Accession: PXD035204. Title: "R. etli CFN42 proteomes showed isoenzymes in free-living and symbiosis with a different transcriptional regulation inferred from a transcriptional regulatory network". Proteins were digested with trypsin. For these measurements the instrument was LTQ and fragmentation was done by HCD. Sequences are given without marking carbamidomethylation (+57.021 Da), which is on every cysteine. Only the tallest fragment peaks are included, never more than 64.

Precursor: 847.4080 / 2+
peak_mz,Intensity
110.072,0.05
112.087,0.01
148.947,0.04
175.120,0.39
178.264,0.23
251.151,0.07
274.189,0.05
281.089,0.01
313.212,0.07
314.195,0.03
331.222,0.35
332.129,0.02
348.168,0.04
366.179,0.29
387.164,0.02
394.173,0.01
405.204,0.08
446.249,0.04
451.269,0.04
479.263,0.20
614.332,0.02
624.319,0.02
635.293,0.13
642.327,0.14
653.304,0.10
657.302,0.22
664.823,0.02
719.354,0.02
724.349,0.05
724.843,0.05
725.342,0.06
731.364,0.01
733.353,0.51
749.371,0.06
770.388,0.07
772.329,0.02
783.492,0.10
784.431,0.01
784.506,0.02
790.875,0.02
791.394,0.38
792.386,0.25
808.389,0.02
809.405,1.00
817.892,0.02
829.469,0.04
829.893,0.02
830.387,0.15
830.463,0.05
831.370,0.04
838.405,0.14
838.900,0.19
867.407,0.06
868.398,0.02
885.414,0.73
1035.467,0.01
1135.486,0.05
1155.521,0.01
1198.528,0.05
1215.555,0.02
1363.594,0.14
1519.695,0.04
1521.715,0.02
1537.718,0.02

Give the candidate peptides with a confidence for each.
IDHLYQDPHEDRR (prob. 99%)

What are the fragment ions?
{"imm H": 110.072, "imm R-NH3": 112.087, "y1+": 175.120, "internal HL": 251.151, "y2-H2O+": 313.212, "y2-NH3+": 314.195, "y2+": 331.222, "b3-H2O+": 348.168, "b3+": 366.179, "y6++": 405.204, "y3+": 446.249, "a4+": 451.269, "b4+": 479.263, "a5+": 614.332, "b5-H2O+": 624.319, "internal PHEDR": 635.293, "b5+": 642.327, "y10++": 664.823, "y11-H2O++": 724.349, "y11-NH3++": 724.843, "y11-NH3++ isotope": 725.342, "y11++": 733.353, "b6+": 770.388, "y6-H2O+": 791.394, "y6+": 809.405, "precursor-H2O++": 838.405, "precursor-NH3++": 838.900, "b7-H2O+": 867.407, "b7+": 885.414, "y8-NH3+": 1035.467, "y9-NH3+": 1198.528, "y9+": 1215.555, "b11+": 1363.594, "b12+": 1519.695}

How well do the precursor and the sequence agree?
The calculated m/z is 847.4057, so the error is +2.7 ppm.